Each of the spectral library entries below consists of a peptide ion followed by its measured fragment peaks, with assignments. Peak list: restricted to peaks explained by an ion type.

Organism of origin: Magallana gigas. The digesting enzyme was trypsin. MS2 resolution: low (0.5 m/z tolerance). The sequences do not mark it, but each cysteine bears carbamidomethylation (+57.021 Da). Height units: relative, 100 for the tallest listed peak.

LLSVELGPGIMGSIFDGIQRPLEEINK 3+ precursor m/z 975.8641
(524.30 6.9) b5-H2O; (525.37 1.8) b5-H2O iso1; (542.36 2.1) b5; (648.82 2.4) y11 2+; (655.49 2.3) b6;
(712.56 3.2) b7; (713.67 1.8) b7 iso1; (908.73 7.7) y16 2+; (1030.78 4.2) y18 2+; (1107.84 86.1) y20 2+;
(1136.36 100.0) y21 2+; (1192.94 43.2) y22 2+; (1257.42 29.1) y23 2+; (1296.85 5.2) y11; (1297.77 2.3) y11 iso1;
(1350.48 15.1) y25 2+
Confidence: high

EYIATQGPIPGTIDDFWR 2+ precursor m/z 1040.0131
(388.14 1.8) b3-H2O; (459.29 1.8) b4-H2O; (508.26 2.2) y3; (560.16 4.1) b5-H2O; (578.34 2.0) b5;
(623.34 2.7) y4; (688.36 6.4) b6-H2O; (706.37 5.3) b6; (707.46 1.9) b6 iso1; (738.34 5.7) y5;
(739.35 1.7) y5 iso1; (745.44 8.0) b7-H2O; (763.40 4.8) b7; (802.07 5.2) y14 2+; (837.38 4.7) y15 2+;
(851.40 3.0) y6; (945.48 3.6) a9; (952.43 1.8) y7; (955.46 13.4) b9-H2O; (973.45 33.2) b9;
(974.49 15.6) b9 iso1; (1088.54 3.5) y9-H2O; (1106.49 100.0) y9; (1107.46 53.1) y9 iso1; (1316.63 13.1) y11;
(1317.63 9.7) y11 iso1; (1341.71 1.7) b13; (1373.67 30.4) y12; (1374.65 17.5) y12 iso1; (1484.68 2.1) y13-NH3;
(1501.74 3.3) y13; (1502.69 2.6) y13 iso1; (1602.76 3.6) y14
Confidence: high